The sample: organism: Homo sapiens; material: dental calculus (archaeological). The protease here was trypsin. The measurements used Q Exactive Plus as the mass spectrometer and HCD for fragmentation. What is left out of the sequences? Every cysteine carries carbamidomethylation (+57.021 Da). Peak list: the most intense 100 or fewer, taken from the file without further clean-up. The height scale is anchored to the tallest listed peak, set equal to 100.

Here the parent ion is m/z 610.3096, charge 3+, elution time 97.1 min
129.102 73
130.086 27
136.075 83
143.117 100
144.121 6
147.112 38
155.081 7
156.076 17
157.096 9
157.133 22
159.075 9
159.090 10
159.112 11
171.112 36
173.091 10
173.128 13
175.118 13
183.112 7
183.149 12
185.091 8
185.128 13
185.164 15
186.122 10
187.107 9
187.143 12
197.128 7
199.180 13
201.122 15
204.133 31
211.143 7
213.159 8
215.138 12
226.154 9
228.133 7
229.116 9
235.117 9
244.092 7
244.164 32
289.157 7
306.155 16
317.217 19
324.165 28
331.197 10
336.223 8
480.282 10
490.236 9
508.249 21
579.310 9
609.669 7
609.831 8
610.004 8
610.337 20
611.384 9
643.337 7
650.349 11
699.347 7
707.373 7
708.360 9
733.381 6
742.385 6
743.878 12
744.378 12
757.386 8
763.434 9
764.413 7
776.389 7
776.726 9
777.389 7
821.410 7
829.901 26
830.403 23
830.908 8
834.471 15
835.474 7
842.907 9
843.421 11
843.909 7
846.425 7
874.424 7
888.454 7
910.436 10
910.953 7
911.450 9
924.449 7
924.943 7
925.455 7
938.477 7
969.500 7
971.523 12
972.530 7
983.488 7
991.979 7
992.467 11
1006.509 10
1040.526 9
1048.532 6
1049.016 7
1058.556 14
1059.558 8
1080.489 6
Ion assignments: y_1 at 147.112, y_2 at 244.164, y_3 at 331.197, y_5 at 579.310, y_6 at 650.349, y_7 at 763.434, y_8 at 834.471, y_9 at 971.523, y_10 at 1058.556, y_13++ at 708.360, y_14++ at 743.878, y_16++ at 829.901, b_2 at 171.112, b_3 at 228.133, y_1-H2O at 129.102, y_1-NH3 at 130.086, y_2-H2O at 226.154, y_3-H2O++ at 157.096, a_2 at 143.117, int(GDA) at 244.092, a_2 isotope at 144.121, y_14++ isotope at 744.378, y_16++ isotope at 830.403, y_16++ 2nd isotope at 830.908, y_8 isotope at 835.474, y_9 isotope at 972.530, y_10 isotope at 1059.558
Best hit: AVGDAEDLSHALAFTSPK
Chance of being right: 99%
Modifications: none | Formula: C80H125N21O28 | Calculated mass: 1827.9003 Da | Precursor error: +3.6 ppm | Intensity explained: 40% | Measured neutral mass: 1827.907 Da | Order not shown by the fragments: A1-V2, E6-L8, F14-T15